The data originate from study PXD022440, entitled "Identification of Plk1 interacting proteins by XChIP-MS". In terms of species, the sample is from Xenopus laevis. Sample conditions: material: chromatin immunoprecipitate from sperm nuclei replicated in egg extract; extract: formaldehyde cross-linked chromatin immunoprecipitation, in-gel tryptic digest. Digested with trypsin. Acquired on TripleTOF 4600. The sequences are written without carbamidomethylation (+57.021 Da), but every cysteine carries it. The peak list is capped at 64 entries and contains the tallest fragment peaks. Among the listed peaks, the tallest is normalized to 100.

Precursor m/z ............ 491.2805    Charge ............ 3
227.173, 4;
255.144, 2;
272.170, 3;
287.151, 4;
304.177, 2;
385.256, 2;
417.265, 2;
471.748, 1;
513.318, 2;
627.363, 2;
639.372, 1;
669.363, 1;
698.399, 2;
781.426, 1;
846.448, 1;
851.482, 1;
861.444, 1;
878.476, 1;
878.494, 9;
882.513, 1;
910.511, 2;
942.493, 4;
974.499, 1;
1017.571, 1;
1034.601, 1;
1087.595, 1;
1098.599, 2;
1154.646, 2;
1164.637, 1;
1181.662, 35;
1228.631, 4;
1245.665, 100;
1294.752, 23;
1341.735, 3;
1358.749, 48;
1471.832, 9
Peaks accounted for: {"y10": 1245.665, "y11": 1358.749, "y10-CH4SO": 1181.662, "y11-CH4SO": 1294.752, "y8-CH4SO": 878.494, "prec": 1471.832, "b2": 227.173, "y10-NH3": 1228.631, "y8": 942.493, "y11-NH3": 1341.735, "y2": 272.170, "y9": 1098.599, "y5": 627.363, "y6": 698.399, "y4": 513.318, "y3": 385.256, "y2-NH3": 255.144, "internal-FR": 304.177, "internal-LFR": 417.265, "y8^2+": 471.748, "b9": 1087.595}
Peptide matches:
* ILFRPM(ox)ANQLPR (prob. 99%)
Chemical formula: C66H110N20O16S; Mass error: +4.6 ppm; Explained intensity: 92%; Backbone bonds with an ion: 9 of 11; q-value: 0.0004; Protein match: Prohibitin (phb1.L, Q7ZYF7); Taxon: Xenopus laevis; Observed mass: 1470.820 Da; Residues whose order the peaks leave open: P5-M6, P11-R12